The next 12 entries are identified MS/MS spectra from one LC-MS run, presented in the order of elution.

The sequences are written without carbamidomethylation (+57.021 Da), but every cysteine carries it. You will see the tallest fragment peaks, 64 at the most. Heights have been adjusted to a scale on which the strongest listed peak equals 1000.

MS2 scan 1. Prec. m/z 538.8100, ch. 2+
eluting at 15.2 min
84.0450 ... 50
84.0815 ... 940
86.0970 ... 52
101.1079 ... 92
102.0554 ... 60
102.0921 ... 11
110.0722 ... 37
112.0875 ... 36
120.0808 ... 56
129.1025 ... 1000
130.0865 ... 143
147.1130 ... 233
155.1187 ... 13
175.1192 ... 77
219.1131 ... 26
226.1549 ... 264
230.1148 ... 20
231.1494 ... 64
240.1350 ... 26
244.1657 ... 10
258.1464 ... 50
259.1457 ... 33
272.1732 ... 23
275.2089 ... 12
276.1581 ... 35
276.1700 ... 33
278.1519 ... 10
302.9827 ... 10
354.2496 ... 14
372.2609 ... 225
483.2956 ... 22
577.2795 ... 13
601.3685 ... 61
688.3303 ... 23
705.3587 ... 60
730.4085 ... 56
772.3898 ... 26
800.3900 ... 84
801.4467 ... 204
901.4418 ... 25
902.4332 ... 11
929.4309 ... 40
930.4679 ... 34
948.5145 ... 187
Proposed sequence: KFAETQPKK 99%
Intensity explained: 78%
Peak labels:
129.1025,y1-H2O
84.0815,immonium K-NH3
147.1130,y1
372.2609,y3
801.4467,y7
948.5145,y8
130.0865,y1-NH3
101.1079,a1
601.3685,y5
705.3587,b6
102.0554,immonium E
730.4085,y6
120.0808,immonium F
84.0450,immonium E-H2O
276.1700,b2
259.1457,b2-NH3
688.3303,b6-NH3
483.2956,y4-NH3
230.1148,b4-NH3^2
354.2496,y3-H2O
275.2089,y2

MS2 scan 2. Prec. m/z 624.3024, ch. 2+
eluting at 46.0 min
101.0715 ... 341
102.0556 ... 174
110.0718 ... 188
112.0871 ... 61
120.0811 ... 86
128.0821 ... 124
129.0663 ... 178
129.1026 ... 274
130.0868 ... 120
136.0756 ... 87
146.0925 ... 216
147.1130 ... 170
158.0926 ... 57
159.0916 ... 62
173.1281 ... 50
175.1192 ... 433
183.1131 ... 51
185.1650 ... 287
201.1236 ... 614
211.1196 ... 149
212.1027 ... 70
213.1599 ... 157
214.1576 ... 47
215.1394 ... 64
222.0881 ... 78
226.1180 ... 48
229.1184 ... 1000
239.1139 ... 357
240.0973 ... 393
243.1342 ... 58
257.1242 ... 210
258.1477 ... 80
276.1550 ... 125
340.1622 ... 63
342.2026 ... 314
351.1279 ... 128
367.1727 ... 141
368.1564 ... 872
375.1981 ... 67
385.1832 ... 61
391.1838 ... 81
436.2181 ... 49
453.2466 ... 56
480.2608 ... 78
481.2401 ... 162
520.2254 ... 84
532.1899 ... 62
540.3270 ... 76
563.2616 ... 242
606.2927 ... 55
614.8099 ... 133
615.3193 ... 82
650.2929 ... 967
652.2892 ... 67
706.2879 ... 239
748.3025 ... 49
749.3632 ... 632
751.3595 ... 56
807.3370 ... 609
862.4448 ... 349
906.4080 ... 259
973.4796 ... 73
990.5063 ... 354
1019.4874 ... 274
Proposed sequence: QQQLVSGMAER isolated at M+1 90%
Intensity explained: 50%
Peak labels:
650.2929,y6
368.1564,b3-NH3
749.3632,y7
175.1192,y1
240.0973,b2-NH3
239.1139,b2-H2O
990.5063,y9
862.4448,y8
101.0715,a1
185.1650,internal-LV-CO
563.2616,y5
257.1242,b2
102.0556,immonium E
481.2401,b4-NH3
213.1599,internal-LV
367.1727,b3-H2O
614.8099,prec-H2O^2
480.2608,b4-H2O
973.4796,y9-NH3
375.1981,y3
112.0871,immonium R-NH3
385.1832,b3
158.0926,y1-NH3

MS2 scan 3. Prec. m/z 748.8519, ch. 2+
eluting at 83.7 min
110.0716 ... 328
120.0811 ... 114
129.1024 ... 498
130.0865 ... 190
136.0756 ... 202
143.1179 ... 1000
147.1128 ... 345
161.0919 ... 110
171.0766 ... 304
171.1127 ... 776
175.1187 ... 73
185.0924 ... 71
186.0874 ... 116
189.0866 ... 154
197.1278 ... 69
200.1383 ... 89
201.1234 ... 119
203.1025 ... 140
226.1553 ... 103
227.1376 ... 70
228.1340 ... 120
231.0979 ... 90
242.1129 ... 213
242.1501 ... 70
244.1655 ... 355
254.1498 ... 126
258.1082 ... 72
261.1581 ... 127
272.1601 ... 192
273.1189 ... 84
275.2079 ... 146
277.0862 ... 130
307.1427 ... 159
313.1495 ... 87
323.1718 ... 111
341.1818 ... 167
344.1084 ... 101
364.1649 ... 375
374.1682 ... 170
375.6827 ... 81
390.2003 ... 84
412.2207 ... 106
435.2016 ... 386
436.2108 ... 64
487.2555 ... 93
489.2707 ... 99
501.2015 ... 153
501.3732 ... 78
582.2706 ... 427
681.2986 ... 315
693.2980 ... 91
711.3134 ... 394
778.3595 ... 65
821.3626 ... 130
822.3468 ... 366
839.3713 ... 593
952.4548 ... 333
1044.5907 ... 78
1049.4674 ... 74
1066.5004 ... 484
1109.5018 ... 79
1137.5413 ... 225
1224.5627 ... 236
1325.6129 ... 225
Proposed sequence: AVTSANIQEFAGCK isolated at M+1 90%
Intensity explained: 75%
Peak labels:
143.1179,a2
171.1127,b2
839.3713,y7
129.1024,y1-H2O
1066.5004,y9
582.2706,y5
711.3134,y6
435.2016,y4
364.1649,y3
822.3468,y7-NH3
244.1655,a3
147.1128,y1
952.4548,y8
171.0766,internal-TS-H2O
1224.5627,y11
1325.6129,y12
1137.5413,y10
272.1601,b3
130.0865,y1-NH3
374.1682,internal-TSAN
341.1818,b4-H2O
307.1427,y2
189.0866,internal-TS
821.3626,y7-H2O
254.1498,b3-H2O
228.1340,internal-NI
201.1234,internal-VT
186.0874,internal-AN
120.0811,immonium F
161.0919,internal-TS-CO
412.2207,b5-H2O
693.2980,y6-H2O
200.1383,internal-NI-CO
273.1189,internal-SAN
1049.4674,y9-NH3
258.1082,internal-QE
242.1501,internal-IQ

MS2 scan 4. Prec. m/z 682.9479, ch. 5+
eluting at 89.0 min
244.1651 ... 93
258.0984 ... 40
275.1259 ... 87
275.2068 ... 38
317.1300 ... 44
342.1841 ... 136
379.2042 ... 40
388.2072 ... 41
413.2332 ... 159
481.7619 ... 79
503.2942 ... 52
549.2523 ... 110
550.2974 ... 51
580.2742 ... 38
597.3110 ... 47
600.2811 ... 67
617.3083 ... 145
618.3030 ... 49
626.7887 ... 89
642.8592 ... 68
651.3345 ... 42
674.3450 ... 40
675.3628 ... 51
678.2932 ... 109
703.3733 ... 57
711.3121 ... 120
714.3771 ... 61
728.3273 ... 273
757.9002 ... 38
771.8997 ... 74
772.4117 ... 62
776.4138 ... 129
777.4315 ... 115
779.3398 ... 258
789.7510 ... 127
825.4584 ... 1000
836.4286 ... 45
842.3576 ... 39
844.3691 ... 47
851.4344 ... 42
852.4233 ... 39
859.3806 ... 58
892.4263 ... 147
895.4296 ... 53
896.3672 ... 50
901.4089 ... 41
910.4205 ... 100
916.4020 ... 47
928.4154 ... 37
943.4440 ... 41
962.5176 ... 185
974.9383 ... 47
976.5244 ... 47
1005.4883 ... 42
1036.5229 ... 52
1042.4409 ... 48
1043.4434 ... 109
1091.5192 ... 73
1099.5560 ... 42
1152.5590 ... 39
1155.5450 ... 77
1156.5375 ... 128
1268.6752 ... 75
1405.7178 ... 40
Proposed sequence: MPLSNGQMGQPLRPQANYSQIHHPPQASVAR 90%
Intensity explained: 42%
Peak labels:
825.4584,y8
962.5176,y9
413.2332,y8^2
342.1841,b3
789.7510,y21^3
711.3121,b7-NH3
275.1259,internal-HH
481.7619,y9^2
1091.5192,b20-NH3^2
600.2811,b6
714.3771,y13^2
859.3806,b8
503.2942,y5
550.2974,y10^2
916.4020,b9
317.1300,internal-GQM
388.2072,internal-IHH
842.3576,b8-NH3

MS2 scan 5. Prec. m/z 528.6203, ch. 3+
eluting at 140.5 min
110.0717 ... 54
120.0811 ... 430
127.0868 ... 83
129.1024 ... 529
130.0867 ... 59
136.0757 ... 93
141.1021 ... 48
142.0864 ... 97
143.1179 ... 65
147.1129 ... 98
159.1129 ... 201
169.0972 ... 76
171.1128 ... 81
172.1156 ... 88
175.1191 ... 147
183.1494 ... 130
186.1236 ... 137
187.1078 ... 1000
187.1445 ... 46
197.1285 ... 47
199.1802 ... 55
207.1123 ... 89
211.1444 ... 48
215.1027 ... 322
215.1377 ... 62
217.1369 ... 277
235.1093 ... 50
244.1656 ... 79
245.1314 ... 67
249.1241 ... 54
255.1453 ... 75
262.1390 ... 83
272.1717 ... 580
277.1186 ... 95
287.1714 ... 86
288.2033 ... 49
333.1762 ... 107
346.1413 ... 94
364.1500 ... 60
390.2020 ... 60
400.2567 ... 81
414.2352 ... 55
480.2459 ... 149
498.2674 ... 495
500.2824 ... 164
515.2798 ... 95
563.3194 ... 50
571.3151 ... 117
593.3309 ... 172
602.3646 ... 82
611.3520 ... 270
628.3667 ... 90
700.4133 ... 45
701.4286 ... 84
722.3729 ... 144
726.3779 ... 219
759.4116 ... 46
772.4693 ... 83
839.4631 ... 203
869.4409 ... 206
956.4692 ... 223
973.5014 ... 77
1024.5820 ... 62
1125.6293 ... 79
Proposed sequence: DVMITGKLDIPEPR 99%
Intensity explained: 54%
Peak labels:
187.1078,a2
272.1717,y2
498.2674,y4
215.1027,b2
217.1369,internal-MI-CO
611.3520,y5
956.4692,b9-NH3
726.3779,y6
839.4631,y7
175.1191,y1
186.1236,internal-GK
183.1494,internal-IP-CO
346.1413,b3
287.1714,internal-TGK
400.2567,internal-ITGK
1125.6293,y10
973.5014,b9
255.1453,y2-NH3
245.1314,internal-MI
1024.5820,y9
215.1377,internal-IT
414.2352,internal-GKLD
563.3194,y10^2
211.1444,internal-IP
197.1285,internal-IT-H2O
187.1445,internal-IT-CO

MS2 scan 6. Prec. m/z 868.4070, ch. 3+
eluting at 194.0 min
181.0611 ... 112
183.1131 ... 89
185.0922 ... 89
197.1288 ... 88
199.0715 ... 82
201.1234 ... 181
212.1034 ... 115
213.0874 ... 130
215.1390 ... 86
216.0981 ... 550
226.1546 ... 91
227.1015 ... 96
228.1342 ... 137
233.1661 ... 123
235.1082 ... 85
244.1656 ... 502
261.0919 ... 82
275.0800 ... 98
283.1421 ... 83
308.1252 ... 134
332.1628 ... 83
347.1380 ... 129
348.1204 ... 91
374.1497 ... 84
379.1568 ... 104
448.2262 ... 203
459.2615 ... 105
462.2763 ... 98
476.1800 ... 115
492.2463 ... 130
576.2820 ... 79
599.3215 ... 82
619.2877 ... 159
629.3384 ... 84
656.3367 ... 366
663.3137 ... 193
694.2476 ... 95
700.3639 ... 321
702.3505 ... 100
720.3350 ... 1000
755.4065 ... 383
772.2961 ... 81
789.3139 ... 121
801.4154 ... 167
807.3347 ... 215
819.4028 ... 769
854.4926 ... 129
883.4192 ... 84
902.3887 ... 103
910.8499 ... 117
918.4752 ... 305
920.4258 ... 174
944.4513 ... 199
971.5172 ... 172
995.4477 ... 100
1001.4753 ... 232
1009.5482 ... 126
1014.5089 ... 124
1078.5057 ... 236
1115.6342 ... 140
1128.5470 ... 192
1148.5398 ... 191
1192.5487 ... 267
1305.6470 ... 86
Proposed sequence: SQMESMLISGYALNCVVGSQGM[Oxidation]PK 99%
Intensity explained: 64%
Peak labels:
720.3350,y7
819.4028,y8
216.0981,b2
244.1656,y2
755.4065,y8-CH4SO
656.3367,y7-CH4SO
918.4752,y9
1192.5487,y11
1078.5057,y10
807.3347,b7
448.2262,y4
663.3137,y6
1128.5470,y11-CH4SO
201.1234,internal-IS
920.4258,b8
228.1342,internal-LN
308.1252,internal-SGY
347.1380,b3
1014.5089,y10-CH4SO
476.1800,b4
275.0800,internal-NC
694.2476,b6
348.1204,internal-MES
226.1546,y2-H2O
183.1131,internal-IS-H2O
1305.6470,y12
235.1082,internal-YA
374.1497,internal-NCV
332.1628,y6^2
199.0715,b2-NH3
261.0919,internal-ME
576.2820,y5

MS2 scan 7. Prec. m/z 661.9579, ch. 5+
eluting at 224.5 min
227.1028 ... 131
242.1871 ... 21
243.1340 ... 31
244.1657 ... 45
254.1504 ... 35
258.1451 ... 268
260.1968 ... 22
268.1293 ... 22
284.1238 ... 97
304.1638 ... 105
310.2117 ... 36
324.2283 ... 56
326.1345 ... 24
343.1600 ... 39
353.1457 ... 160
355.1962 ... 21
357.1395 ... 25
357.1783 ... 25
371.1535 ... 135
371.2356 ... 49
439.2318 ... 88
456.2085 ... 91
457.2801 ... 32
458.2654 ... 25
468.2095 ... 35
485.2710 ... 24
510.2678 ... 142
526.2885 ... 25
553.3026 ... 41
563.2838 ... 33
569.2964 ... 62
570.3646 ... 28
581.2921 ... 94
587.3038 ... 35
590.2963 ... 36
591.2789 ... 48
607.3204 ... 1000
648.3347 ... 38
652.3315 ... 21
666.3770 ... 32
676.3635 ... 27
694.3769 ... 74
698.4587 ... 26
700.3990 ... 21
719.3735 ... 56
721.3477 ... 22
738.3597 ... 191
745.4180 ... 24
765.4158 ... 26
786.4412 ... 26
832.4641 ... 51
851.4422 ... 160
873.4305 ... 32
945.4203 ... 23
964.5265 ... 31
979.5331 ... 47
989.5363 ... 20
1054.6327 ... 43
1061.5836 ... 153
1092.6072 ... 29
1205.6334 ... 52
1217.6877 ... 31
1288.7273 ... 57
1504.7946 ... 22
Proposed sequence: SAVLSEPVLFLKPSTAYAPEGSPILMPAYTR 90%
Intensity explained: 70%
Peak labels:
607.3204,y5
258.1451,b3
738.3597,y6
851.4422,y7
1061.5836,y9
510.2678,y4
371.1535,internal-PEGS
227.1028,internal-EP
304.1638,y5^2
284.1238,internal-PEG
581.2921,internal-PEGSPI
439.2318,y3
569.2964,b6-H2O
324.2283,internal-PIL
1205.6334,y11
591.2789,internal-PSTAYA
590.2963,y5-NH3
310.2117,internal-PVL
587.3038,b6
468.2095,internal-PEGSP
457.2801,internal-PVLF
964.5265,y8
570.3646,internal-PVLFL
765.4158,b8-H2O
698.4587,internal-PVLFLK
357.1783,internal-PSTA
458.2654,b5
355.1962,internal-GSPI
242.1871,internal-LK

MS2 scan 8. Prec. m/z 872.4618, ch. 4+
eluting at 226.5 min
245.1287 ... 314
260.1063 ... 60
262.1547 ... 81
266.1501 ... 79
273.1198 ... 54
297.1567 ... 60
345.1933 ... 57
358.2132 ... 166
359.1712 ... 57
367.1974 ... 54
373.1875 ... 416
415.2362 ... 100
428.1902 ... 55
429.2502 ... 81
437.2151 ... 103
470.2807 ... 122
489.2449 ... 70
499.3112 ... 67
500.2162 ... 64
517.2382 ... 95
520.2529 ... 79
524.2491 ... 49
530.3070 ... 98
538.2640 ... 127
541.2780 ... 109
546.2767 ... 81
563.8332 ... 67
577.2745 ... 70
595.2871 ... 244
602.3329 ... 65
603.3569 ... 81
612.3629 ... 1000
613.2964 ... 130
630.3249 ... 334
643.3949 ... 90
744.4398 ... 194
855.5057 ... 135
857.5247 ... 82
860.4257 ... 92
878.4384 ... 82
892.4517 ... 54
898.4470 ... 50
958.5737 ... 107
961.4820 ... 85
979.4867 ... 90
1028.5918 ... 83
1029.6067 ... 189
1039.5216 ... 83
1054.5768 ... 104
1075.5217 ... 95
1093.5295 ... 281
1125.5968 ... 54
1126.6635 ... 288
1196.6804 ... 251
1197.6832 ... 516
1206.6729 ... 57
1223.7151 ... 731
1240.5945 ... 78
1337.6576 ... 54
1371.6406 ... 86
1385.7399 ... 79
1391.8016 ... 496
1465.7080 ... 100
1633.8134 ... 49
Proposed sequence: ASNPFLPGGGPATGPSVTNPFQPAPPATLTLNQLR isolated at M+1 85%
Intensity explained: 61%
Peak labels:
612.3629,y11^2
1223.7151,y11
1391.8016,y13
373.1875,internal-PFQ
630.3249,b6
245.1287,a3
1126.6635,y10
744.4398,y6
1029.6067,y9
358.2132,internal-PFL
613.2964,b6-NH3
541.2780,internal-PFQPA
958.5737,y8
437.2151,internal-PGGGPA
415.2362,internal-FLPG
530.3070,y4
517.2382,b5
643.3949,y5
857.5247,y7
603.3569,y11-H2O^2
266.1501,internal-PAP
489.2449,a5
563.8332,y10^2
602.3329,a6
500.2162,b5-NH3
297.1567,internal-QPA
359.1712,internal-NPF
273.1198,b3
367.1974,internal-PPAT
898.4470,b10

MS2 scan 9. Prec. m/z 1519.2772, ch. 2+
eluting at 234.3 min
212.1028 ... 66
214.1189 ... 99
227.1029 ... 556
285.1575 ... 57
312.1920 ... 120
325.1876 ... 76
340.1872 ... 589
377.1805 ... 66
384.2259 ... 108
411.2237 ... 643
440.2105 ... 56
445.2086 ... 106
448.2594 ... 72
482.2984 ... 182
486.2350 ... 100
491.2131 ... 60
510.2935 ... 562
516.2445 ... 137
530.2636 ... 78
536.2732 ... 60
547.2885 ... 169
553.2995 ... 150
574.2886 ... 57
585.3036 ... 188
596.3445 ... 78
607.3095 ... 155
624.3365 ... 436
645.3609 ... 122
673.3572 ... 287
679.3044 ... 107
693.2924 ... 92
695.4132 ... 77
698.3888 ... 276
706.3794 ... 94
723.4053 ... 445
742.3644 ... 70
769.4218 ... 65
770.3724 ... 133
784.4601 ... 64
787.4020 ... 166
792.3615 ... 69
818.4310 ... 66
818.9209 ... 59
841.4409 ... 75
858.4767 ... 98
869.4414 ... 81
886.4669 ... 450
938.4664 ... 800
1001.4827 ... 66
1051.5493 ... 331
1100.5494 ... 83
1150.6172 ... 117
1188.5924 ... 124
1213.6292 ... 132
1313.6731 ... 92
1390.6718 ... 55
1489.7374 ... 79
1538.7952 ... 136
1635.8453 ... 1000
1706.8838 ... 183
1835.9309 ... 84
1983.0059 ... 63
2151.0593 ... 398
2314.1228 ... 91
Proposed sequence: NVPEIAVYPAFEAPPQYVLPTYEMAVK isolated at M+1 90%
Intensity explained: 76%
Peak labels:
1635.8453,y14
938.4664,y8
411.2237,internal-PEIA
340.1872,internal-PEI
510.2935,internal-PEIAV
227.1029,internal-PE
886.4669,b8
723.4053,b7
624.3365,b6
1051.5493,y9
673.3572,internal-PEIAVY
698.3888,internal-PPQYVL
585.3036,internal-PPQYV
1706.8838,y15
607.3095,b6-NH3
553.2995,b5
516.2445,internal-PAFEA
1538.7952,y13
312.1920,internal-LPT
1150.6172,y10
445.2086,internal-PAFE
486.2350,internal-PPQY
214.1189,b2
858.4767,a8
706.3794,b7-NH3
1313.6731,y11
693.2924,internal-PTYEMA
1835.9309,y16
869.4414,b8-NH3
596.3445,a6
695.4132,a7
448.2594,y4
818.4310,y14^2
1983.0059,y17
536.2732,b5-NH3
491.2131,internal-PTYE
440.2105,b4

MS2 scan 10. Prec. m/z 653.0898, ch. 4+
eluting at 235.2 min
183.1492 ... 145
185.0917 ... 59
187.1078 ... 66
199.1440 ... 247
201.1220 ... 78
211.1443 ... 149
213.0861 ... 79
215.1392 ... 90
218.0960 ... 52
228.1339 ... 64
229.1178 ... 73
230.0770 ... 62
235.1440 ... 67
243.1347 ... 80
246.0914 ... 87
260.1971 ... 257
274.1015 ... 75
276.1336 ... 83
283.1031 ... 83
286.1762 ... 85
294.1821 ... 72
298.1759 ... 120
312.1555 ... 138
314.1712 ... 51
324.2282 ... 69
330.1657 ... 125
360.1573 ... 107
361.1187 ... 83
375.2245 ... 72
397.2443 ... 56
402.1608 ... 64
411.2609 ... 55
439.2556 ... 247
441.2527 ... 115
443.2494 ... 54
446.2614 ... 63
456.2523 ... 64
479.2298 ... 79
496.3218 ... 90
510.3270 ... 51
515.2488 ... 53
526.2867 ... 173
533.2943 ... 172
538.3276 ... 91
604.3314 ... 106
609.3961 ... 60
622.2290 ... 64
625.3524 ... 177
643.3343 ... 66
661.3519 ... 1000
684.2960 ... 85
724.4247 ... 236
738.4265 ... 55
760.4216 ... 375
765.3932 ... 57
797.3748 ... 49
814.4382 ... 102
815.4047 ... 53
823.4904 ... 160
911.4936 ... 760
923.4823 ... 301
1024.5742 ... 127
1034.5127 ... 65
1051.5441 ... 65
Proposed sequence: VVSPIIDVINMDNFQYVGASADLK isolated at M+1 85%
Intensity explained: 61%
Peak labels:
661.3519,y7
760.4216,y8
923.4823,y9
260.1971,y2
439.2556,internal-PIID
199.1440,b2
724.4247,b7
533.2943,y5
823.4904,b8
211.1443,internal-PI
183.1492,internal-PI-CO
298.1759,internal-SPI
604.3314,y6
538.3276,internal-PIIDV
246.0914,internal-NM
286.1762,b3
361.1187,internal-NMD
276.1336,internal-FQ
201.1220,internal-ID-CO
274.1015,internal-SAD
229.1178,internal-ID
375.2245,y3
324.2282,internal-PII
187.1078,internal-VS
1051.5441,y10
1034.5127,y10-NH3
228.1339,internal-IN
446.2614,y4
230.0770,internal-DN
609.3961,b6
185.0917,internal-SP
397.2443,internal-VSPI
411.2609,internal-SPII
218.0960,internal-NM-CO

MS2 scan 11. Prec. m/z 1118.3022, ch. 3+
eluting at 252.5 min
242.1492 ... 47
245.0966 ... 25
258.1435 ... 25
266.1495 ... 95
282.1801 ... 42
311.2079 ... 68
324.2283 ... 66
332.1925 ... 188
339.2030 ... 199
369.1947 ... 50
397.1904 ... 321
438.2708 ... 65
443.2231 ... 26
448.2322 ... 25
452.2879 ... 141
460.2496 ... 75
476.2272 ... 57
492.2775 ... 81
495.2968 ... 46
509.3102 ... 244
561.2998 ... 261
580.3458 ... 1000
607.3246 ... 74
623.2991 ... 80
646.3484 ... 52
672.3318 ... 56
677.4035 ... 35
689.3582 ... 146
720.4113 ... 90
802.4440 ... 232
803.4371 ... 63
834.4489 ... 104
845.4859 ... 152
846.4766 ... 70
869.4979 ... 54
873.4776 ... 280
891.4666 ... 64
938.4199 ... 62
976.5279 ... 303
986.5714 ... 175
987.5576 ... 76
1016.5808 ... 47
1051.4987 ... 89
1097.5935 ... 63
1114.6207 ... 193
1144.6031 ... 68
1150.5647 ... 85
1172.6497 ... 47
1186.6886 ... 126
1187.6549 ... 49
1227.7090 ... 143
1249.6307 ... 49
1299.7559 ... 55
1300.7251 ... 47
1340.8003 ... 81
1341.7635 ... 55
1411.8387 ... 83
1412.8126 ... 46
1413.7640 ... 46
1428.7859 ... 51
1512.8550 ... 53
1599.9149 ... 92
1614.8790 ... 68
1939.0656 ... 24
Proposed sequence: [Acetyl]-QGLLGAPPAMPLLNGPALSTALLQLALQTQGQK 90%
Intensity explained: 45%
Peak labels:
397.1904,internal-PPAM
873.4776,y8
561.2998,y5
802.4440,y7
339.2030,internal-LGAP
1114.6207,y10
332.1925,y3
986.5714,y9
689.3582,y6
1227.7090,y11
266.1495,internal-APP
1599.9149,y15
1411.8387,y13
1340.8003,y12
460.2496,y4
607.3246,internal-PPAMPL
324.2283,internal-PLL
438.2708,internal-PLLN
1097.5935,y10-NH3
672.3318,y6-NH3
1512.8550,y14
242.1492,internal-LGA
1412.8126,y28-H2O^2
495.2968,internal-PLLNG
282.1801,internal-PAL
443.2231,y4-NH3
258.1435,y2-NH3

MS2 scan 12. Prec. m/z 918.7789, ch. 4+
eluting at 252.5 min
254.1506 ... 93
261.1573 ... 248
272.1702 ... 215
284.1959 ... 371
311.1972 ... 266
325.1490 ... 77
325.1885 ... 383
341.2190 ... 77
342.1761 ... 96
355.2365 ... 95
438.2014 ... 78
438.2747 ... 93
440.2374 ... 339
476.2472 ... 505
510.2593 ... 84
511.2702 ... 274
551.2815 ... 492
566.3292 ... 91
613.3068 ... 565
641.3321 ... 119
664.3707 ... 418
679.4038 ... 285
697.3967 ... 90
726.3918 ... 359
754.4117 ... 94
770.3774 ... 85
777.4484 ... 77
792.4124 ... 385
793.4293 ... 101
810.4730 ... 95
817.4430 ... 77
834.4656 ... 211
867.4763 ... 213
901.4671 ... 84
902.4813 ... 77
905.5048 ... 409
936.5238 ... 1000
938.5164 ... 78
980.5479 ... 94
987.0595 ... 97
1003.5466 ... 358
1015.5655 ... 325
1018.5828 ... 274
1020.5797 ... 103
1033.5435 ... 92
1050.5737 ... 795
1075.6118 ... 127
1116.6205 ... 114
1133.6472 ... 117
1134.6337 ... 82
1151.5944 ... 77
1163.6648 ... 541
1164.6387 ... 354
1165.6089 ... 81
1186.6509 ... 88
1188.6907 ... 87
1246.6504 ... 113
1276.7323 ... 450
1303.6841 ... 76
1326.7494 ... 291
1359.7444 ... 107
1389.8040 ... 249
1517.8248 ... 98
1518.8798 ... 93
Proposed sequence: GLLPEPNILQLLNNLGPSASLQLLLNPLLHGSAGGK 90%
Intensity explained: 52%
Peak labels:
936.5238,y10
1050.5737,y11
613.3068,y7
1163.6648,y12
476.2472,y6
551.2815,internal-PEPNI
1276.7323,y13
325.1885,internal-PNI
284.1959,b3
726.3918,y8
1015.5655,y21^2
1389.8040,y14
261.1573,y3
834.4656,b8
1075.6118,b10
987.0595,y20^2
342.1761,internal-LNN
1033.5435,y11-NH3
566.3292,internal-PNILQ
1188.6907,b11
341.2190,internal-NIL
817.4430,b8-NH3

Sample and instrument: The sample derives from Homo sapiens. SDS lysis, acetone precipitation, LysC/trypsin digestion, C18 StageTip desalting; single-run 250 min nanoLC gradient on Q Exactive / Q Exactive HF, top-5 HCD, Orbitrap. Sample details: material: cell line; strain: OVCAR5. Proteolysis: trypsin. The peptide ions were fragmented by HCD.